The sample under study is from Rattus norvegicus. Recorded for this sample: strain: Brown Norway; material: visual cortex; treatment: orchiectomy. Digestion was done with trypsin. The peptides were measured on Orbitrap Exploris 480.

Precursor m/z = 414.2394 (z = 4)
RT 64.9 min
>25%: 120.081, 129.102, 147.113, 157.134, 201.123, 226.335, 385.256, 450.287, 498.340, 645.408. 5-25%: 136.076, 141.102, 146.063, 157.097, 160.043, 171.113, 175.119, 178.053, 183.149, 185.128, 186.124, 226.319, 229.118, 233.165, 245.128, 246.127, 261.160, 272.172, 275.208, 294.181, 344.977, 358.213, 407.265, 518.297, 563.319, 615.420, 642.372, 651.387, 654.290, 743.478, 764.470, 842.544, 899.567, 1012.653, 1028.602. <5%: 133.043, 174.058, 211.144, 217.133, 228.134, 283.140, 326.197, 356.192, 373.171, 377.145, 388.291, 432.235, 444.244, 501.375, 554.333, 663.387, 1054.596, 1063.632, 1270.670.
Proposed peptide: VKDTFNGKLPFLFK
Certainty: confident
PTMs: none | Elemental formula: C81H124N18O19 | Calculated mass: 1652.9290 Da | Cleavages seen: 8 of 13 | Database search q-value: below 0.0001 | Protein: Mannose-6-phosphate isomerase (Mpi, Q68FX1) | Position in protein: 86-99 | Taxon: Rattus norvegicus | Neutral mass: 1652.928 Da
Interpreted peaks: 120.081 imm. F, 129.102 y1-H2O, 147.113 y1, 211.144 b2-NH3, 294.181 y2, 326.197 y5²⁺, 407.265 y3, 444.244 b4, 554.333 y4, 651.387 y5, 764.470 y6, 1063.632 y9
Further peaks fit a co-eluting peptide: DLIGVQNLLKK (3+, m/z 414.26): 229.118 b2, 275.208 y2, 388.291 y3, 501.375 y4, 615.420 y5, 743.478 y6, 842.544 y7, 899.567 y8, 1012.653 y9